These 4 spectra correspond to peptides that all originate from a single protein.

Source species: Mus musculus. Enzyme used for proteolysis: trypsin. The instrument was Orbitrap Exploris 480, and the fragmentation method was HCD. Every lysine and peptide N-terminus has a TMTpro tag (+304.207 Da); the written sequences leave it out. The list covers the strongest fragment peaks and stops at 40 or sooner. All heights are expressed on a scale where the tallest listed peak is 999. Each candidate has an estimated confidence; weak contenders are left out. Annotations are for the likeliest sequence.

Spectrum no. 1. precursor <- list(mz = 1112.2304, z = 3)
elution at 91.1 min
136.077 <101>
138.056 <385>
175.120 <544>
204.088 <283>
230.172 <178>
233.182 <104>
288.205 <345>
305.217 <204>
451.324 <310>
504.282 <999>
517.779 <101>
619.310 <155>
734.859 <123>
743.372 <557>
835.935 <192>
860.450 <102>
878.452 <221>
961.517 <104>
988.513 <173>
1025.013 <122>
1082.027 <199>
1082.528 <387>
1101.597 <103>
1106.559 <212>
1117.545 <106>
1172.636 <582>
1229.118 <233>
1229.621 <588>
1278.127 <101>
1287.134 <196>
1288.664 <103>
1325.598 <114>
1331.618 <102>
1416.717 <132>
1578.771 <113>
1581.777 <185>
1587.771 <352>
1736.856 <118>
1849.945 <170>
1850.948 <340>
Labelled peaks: 175.12 = y1 +R, 288.21 = y2 +L, 504.28 = y4 +SE, 619.31 = y5 +D, 860.45 = y7 +QL, 988.51 = y8 +Q, 1101.60 = y9 +I, 1172.64 = y10 +A, 1736.86 = y15, 1849.95 = y16 +I, 1082.53 = y19 2+ +QAD, 1229.12 = y21 2+ +RH, 878.45 = b5, 517.78 = b6 2+ +R, 743.37 = b10 2+, 1082.03 = b16 2+, 1117.55 = b17 2+ +A, 1278.13 = y22-NH3 2+, 734.86 = b10-NH3 2+, 1106.56 = precursor-NH3 3+, 136.08 = imm. Y, 305.22 = intact tag, 1229.62 = y21 2+ 13C, 1850.95 = y16 13C
Likeliest peptide: SELEDRHQADIASYQDAIQQLDSELR (confident)

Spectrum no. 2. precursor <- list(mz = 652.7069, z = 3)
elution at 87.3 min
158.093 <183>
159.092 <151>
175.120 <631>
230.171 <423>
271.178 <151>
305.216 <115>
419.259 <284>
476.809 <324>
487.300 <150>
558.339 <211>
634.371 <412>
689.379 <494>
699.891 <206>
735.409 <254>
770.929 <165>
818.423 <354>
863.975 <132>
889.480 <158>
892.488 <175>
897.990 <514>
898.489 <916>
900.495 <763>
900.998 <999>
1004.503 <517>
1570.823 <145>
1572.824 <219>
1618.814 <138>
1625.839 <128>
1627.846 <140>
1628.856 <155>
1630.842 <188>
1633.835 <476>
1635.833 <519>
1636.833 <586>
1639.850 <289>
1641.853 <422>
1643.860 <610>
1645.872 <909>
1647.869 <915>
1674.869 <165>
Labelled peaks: 175.12 = y1 +R, 487.30 = y4 +AQL, 558.34 = y5 +A, 689.38 = y6 +M, 818.42 = y7 +E, 1004.50 = y8 +W, 419.26 = b1 +N, 476.81 = b3 2+ +TK, 634.37 = b5 2+ +WE, 699.89 = b6 2+ +M, 735.41 = b7 2+ +A, 770.93 = b8 2+ +A, 158.09 = y1-NH3, 271.18 = y2-NH3, 159.09 = imm. W, 305.22 = intact tag
Likeliest peptide: NTKWEMAAQLR (confident)

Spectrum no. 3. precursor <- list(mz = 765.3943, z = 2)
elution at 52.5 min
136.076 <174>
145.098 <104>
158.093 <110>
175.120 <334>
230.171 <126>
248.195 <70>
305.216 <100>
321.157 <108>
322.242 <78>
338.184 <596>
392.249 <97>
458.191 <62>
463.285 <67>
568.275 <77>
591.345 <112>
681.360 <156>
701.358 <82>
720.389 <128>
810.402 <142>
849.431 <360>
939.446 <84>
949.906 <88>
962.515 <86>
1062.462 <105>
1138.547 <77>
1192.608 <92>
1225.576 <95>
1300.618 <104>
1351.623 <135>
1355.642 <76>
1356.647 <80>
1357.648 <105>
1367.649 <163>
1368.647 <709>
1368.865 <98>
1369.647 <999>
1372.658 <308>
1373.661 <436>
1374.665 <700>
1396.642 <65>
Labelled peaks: 175.12 = y1 +R, 338.18 = y2 +Y, 568.28 = y4 +TE, 681.36 = y5 +I, 810.40 = y6 +E, 939.45 = y7 +E, 1138.55 = y9 +AQ, 392.25 = b1 +S, 463.29 = b2 +A, 591.35 = b3 +Q, 720.39 = b4 +E, 849.43 = b5 +E, 962.52 = b6 +I, 1192.61 = b8 +TE, 158.09 = y1-NH3, 321.16 = y2-NH3, 458.19 = int. AQEE, 136.08 = imm. Y, 305.22 = intact tag
Likeliest peptide: SAQEEITEYR (confident)

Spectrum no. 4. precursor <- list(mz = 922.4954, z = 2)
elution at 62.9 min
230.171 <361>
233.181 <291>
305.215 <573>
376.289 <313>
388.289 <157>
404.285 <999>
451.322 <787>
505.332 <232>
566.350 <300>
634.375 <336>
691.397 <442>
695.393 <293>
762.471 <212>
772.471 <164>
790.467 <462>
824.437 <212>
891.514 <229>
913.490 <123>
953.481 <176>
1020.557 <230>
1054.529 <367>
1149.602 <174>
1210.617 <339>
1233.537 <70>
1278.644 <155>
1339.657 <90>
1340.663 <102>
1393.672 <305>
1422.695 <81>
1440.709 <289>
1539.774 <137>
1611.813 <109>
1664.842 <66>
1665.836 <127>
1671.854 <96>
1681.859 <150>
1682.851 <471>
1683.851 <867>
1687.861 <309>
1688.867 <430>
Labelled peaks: 451.32 = y1 +K, 566.35 = y2 +D, 695.39 = y3 +E, 824.44 = y4 +E, 953.48 = y5 +E, 1054.53 = y6 +T, 1210.62 = y8 +GV, 1339.66 = y9 +E, 1440.71 = y10 +T, 404.29 = b1 +V, 505.33 = b2 +T, 634.38 = b3 +E, 691.40 = b4 +G, 790.47 = b5 +V, 891.51 = b6 +T, 1020.56 = b7 +E, 1149.60 = b8 +E, 1278.64 = b9 +E, 1393.67 = b10 +D, 1422.70 = y10-H2O, 376.29 = a1, 762.47 = a5, 913.49 = precursor-H2O 2+, 305.22 = intact tag, 1340.66 = y9 13C
Likeliest peptide: VTEGVTEEEDK (confident)

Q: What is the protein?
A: Neurofilament heavy polypeptide (Nefh, P19246).

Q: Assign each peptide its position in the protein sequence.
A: SAQEEITEYR (311-320), SELEDRHQADIASYQDAIQQLDSELR (345-370), NTKWEMAAQLR (371-381), VTEGVTEEEDK (464-474).

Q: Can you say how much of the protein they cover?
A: The coverage comes to 58 of 1090 residues, or 5%.